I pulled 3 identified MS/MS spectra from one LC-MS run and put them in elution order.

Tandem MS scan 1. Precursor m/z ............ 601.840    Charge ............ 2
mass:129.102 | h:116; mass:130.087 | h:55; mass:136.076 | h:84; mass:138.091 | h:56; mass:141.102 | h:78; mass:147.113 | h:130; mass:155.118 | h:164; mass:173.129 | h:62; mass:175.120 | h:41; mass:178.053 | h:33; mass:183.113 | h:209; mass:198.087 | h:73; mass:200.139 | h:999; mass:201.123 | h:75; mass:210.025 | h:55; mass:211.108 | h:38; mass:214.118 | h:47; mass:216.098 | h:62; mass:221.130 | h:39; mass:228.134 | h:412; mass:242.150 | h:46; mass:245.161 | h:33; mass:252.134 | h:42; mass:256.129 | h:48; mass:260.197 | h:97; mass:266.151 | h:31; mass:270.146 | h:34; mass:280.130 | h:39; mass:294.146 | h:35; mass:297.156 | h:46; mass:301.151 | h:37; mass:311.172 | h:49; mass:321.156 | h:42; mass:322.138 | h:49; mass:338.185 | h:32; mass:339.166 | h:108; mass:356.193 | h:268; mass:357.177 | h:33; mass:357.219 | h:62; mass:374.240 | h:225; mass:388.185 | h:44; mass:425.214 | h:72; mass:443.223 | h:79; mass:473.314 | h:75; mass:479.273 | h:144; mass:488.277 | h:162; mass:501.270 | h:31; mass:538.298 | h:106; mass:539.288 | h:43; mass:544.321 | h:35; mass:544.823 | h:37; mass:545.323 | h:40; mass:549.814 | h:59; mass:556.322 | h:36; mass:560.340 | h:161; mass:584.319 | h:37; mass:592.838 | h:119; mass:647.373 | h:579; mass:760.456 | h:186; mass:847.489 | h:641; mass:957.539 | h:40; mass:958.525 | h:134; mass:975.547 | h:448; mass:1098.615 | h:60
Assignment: NLQSISSVNLK
Chance of being right: 0.99
Ion assignments:
mass:129.102 | h:116 | ann:y1-H2O; mass:130.087 | h:55 | ann:y1-NH3; mass:136.076 | h:84 | ann:?; mass:138.091 | h:56 | ann:?; mass:141.102 | h:78 | ann:?; mass:147.113 | h:130 | ann:y1; mass:155.118 | h:164 | ann:?; mass:173.129 | h:62 | ann:internal SI-CO; mass:175.120 | h:41 | ann:?; mass:178.053 | h:33 | ann:?; mass:183.113 | h:209 | ann:internal SI-H2O; mass:198.087 | h:73 | ann:internal QS-H2O; mass:200.139 | h:999 | ann:a2; mass:201.123 | h:75 | ann:internal SI; mass:210.025 | h:55 | ann:?; mass:211.108 | h:38 | ann:b2-NH3; mass:214.118 | h:47 | ann:internal VN; mass:216.098 | h:62 | ann:internal QS; mass:221.130 | h:39 | ann:?; mass:228.134 | h:412 | ann:b2; mass:242.150 | h:46 | ann:internal LQ; mass:245.161 | h:33 | ann:?; mass:252.134 | h:42 | ann:?; mass:256.129 | h:48 | ann:?; mass:260.197 | h:97 | ann:y2; mass:266.151 | h:31 | ann:?; mass:270.146 | h:34 | ann:?; mass:280.130 | h:39 | ann:?; mass:294.146 | h:35 | ann:?; mass:297.156 | h:46 | ann:?; mass:301.151 | h:37 | ann:internal SVN; mass:311.172 | h:49 | ann:?; mass:321.156 | h:42 | ann:?; mass:322.138 | h:49 | ann:?; mass:338.185 | h:32 | ann:b3-H2O; mass:339.166 | h:108 | ann:b3-NH3; mass:356.193 | h:268 | ann:b3; mass:357.177 | h:33 | ann:?; mass:357.219 | h:62 | ann:?; mass:374.240 | h:225 | ann:y3; mass:388.185 | h:44 | ann:internal SSVN; mass:425.214 | h:72 | ann:b4-H2O; mass:443.223 | h:79 | ann:b4; mass:473.314 | h:75 | ann:?; mass:479.273 | h:144 | ann:y9-H2O++; mass:488.277 | h:162 | ann:y9++; mass:501.270 | h:31 | ann:?; mass:538.298 | h:106 | ann:b5-H2O; mass:539.288 | h:43 | ann:b5-NH3; mass:544.321 | h:35 | ann:?; mass:544.823 | h:37 | ann:y10++; mass:545.323 | h:40 | ann:y10++ isotope; mass:549.814 | h:59 | ann:?; mass:556.322 | h:36 | ann:?; mass:560.340 | h:161 | ann:y5; mass:584.319 | h:37 | ann:?; mass:592.838 | h:119 | ann:precursor-H2O++; mass:647.373 | h:579 | ann:y6; mass:760.456 | h:186 | ann:y7; mass:847.489 | h:641 | ann:y8; mass:957.539 | h:40 | ann:y9-H2O; mass:958.525 | h:134 | ann:y9-NH3; mass:975.547 | h:448 | ann:y9; mass:1098.615 | h:60 | ann:?

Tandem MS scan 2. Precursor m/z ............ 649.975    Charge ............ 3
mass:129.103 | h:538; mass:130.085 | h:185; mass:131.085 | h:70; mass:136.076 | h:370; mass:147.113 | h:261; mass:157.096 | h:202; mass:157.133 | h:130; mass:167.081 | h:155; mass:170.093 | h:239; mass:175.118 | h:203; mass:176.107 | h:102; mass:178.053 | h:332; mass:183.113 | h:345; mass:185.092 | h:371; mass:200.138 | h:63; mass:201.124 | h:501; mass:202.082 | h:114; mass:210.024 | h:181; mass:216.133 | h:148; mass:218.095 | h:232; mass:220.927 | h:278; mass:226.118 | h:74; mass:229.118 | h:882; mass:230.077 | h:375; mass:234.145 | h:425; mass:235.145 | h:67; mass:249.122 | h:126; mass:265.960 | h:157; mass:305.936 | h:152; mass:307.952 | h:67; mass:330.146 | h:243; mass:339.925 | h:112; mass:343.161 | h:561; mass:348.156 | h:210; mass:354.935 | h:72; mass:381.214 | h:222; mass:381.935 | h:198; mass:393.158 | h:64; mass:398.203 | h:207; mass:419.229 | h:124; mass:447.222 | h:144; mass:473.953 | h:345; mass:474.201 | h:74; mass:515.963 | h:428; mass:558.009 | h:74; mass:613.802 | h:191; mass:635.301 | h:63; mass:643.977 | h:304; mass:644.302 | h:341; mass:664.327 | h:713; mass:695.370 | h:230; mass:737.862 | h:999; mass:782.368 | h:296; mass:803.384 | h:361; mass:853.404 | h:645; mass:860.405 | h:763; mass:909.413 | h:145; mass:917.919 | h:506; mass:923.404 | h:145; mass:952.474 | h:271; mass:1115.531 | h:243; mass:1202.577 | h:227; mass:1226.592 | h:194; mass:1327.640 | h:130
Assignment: LDNMFTSDSNKSNLFSK
Chance of being right: 0.99
Ion assignments:
mass:129.103 | h:538 | ann:y1-H2O; mass:130.085 | h:185 | ann:y1-NH3; mass:131.085 | h:70 | ann:?; mass:136.076 | h:370 | ann:?; mass:147.113 | h:261 | ann:y1; mass:157.096 | h:202 | ann:?; mass:157.133 | h:130 | ann:?; mass:167.081 | h:155 | ann:?; mass:170.093 | h:239 | ann:?; mass:175.118 | h:203 | ann:?; mass:176.107 | h:102 | ann:?; mass:178.053 | h:332 | ann:?; mass:183.113 | h:345 | ann:?; mass:185.092 | h:371 | ann:?; mass:200.138 | h:63 | ann:?; mass:201.124 | h:501 | ann:a2; mass:202.082 | h:114 | ann:internal SN; mass:210.024 | h:181 | ann:?; mass:216.133 | h:148 | ann:y2-H2O; mass:218.095 | h:232 | ann:?; mass:220.927 | h:278 | ann:?; mass:226.118 | h:74 | ann:?; mass:229.118 | h:882 | ann:b2; mass:230.077 | h:375 | ann:internal DN; mass:234.145 | h:425 | ann:y2; mass:235.145 | h:67 | ann:?; mass:249.122 | h:126 | ann:internal FT; mass:265.960 | h:157 | ann:?; mass:305.936 | h:152 | ann:?; mass:307.952 | h:67 | ann:?; mass:330.146 | h:243 | ann:?; mass:339.925 | h:112 | ann:?; mass:343.161 | h:561 | ann:b3; mass:348.156 | h:210 | ann:?; mass:354.935 | h:72 | ann:?; mass:381.214 | h:222 | ann:y3; mass:381.935 | h:198 | ann:?; mass:393.158 | h:64 | ann:internal NMF; mass:398.203 | h:207 | ann:?; mass:419.229 | h:124 | ann:?; mass:447.222 | h:144 | ann:?; mass:473.953 | h:345 | ann:?; mass:474.201 | h:74 | ann:b4; mass:515.963 | h:428 | ann:?; mass:558.009 | h:74 | ann:?; mass:613.802 | h:191 | ann:y11++; mass:635.301 | h:63 | ann:?; mass:643.977 | h:304 | ann:precursor-H2O+++; mass:644.302 | h:341 | ann:precursor-NH3+++; mass:664.327 | h:713 | ann:y12++; mass:695.370 | h:230 | ann:y6; mass:737.862 | h:999 | ann:y13++; mass:782.368 | h:296 | ann:?; mass:803.384 | h:361 | ann:y14++; mass:853.404 | h:645 | ann:?; mass:860.405 | h:763 | ann:y15++; mass:909.413 | h:145 | ann:y16-NH3++; mass:917.919 | h:506 | ann:y16++; mass:923.404 | h:145 | ann:?; mass:952.474 | h:271 | ann:?; mass:1115.531 | h:243 | ann:?; mass:1202.577 | h:227 | ann:?; mass:1226.592 | h:194 | ann:y11; mass:1327.640 | h:130 | ann:y12

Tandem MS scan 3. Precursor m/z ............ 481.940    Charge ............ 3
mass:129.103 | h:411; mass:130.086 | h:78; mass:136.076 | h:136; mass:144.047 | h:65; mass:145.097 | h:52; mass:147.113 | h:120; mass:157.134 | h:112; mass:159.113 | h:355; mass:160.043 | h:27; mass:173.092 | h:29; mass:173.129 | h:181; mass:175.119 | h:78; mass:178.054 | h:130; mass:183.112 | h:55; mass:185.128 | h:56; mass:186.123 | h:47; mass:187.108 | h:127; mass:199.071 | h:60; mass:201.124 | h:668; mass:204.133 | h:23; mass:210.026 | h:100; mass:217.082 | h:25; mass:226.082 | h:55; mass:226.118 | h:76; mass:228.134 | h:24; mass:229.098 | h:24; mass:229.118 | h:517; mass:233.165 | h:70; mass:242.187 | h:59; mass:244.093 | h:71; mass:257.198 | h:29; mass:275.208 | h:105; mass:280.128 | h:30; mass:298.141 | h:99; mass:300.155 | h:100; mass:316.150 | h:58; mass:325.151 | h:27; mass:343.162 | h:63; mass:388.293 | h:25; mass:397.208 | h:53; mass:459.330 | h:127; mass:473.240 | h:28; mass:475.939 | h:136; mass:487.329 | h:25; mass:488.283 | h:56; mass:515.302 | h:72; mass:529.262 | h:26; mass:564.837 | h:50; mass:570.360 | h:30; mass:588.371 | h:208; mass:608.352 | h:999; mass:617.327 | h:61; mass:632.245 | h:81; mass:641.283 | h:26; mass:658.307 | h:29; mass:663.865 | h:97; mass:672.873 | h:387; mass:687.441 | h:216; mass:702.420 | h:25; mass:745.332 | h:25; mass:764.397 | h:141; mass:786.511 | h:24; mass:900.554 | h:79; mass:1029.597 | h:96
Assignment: VESVENVVEALKK
Chance of being right: 0.99
Ion assignments:
mass:129.103 | h:411 | ann:y1-H2O; mass:130.086 | h:78 | ann:y1-NH3; mass:136.076 | h:136 | ann:?; mass:144.047 | h:65 | ann:?; mass:145.097 | h:52 | ann:?; mass:147.113 | h:120 | ann:y1; mass:157.134 | h:112 | ann:internal AL-CO; mass:159.113 | h:355 | ann:internal SV-CO; mass:160.043 | h:27 | ann:?; mass:173.092 | h:29 | ann:?; mass:173.129 | h:181 | ann:?; mass:175.119 | h:78 | ann:?; mass:178.054 | h:130 | ann:?; mass:183.112 | h:55 | ann:?; mass:185.128 | h:56 | ann:internal AL; mass:186.123 | h:47 | ann:?; mass:187.108 | h:127 | ann:internal SV; mass:199.071 | h:60 | ann:internal ES-H2O; mass:201.124 | h:668 | ann:a2; mass:204.133 | h:23 | ann:?; mass:210.026 | h:100 | ann:?; mass:217.082 | h:25 | ann:internal ES; mass:226.082 | h:55 | ann:internal EN-H2O; mass:226.118 | h:76 | ann:?; mass:228.134 | h:24 | ann:?; mass:229.098 | h:24 | ann:?; mass:229.118 | h:517 | ann:b2; mass:233.165 | h:70 | ann:?; mass:242.187 | h:59 | ann:internal LK; mass:244.093 | h:71 | ann:internal EN; mass:257.198 | h:29 | ann:y2-H2O; mass:275.208 | h:105 | ann:y2; mass:280.128 | h:30 | ann:?; mass:298.141 | h:99 | ann:b3-H2O; mass:300.155 | h:100 | ann:internal VEA; mass:316.150 | h:58 | ann:b3; mass:325.151 | h:27 | ann:internal VEN-H2O; mass:343.162 | h:63 | ann:internal VEN; mass:388.293 | h:25 | ann:y3; mass:397.208 | h:53 | ann:b4-H2O; mass:459.330 | h:127 | ann:y4; mass:473.240 | h:28 | ann:?; mass:475.939 | h:136 | ann:precursor-H2O+++; mass:487.329 | h:25 | ann:?; mass:488.283 | h:56 | ann:?; mass:515.302 | h:72 | ann:y9++; mass:529.262 | h:26 | ann:?; mass:564.837 | h:50 | ann:y10++; mass:570.360 | h:30 | ann:y5-H2O; mass:588.371 | h:208 | ann:y5; mass:608.352 | h:999 | ann:y11++; mass:617.327 | h:61 | ann:?; mass:632.245 | h:81 | ann:?; mass:641.283 | h:26 | ann:b6-NH3; mass:658.307 | h:29 | ann:b6; mass:663.865 | h:97 | ann:y12-H2O++; mass:672.873 | h:387 | ann:y12++; mass:687.441 | h:216 | ann:y6; mass:702.420 | h:25 | ann:?; mass:745.332 | h:25 | ann:?; mass:764.397 | h:141 | ann:?; mass:786.511 | h:24 | ann:y7; mass:900.554 | h:79 | ann:y8; mass:1029.597 | h:96 | ann:y9

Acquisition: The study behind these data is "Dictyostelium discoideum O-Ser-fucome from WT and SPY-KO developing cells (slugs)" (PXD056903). Taxon: Dictyostelium discoideum. O-fucosylated proteins of Dictyostelium discoideum slugs were captured by immunoprecipitation with anti-O-Ser-fucose antibodies. Wild-type AX3 was compared with a spy knockout lacking the O-fucosyltransferase, using three biological replicates with three technical replicates each. Sample details: strain: AX3; genotype: wild type; treatment: immunoprecipitation with anti-O-Ser-fucose antibody; extract: anti-FOS immunoprecipitate. The digestion used trypsin. Data were collected with HCD fragmentation on Q Exactive Plus.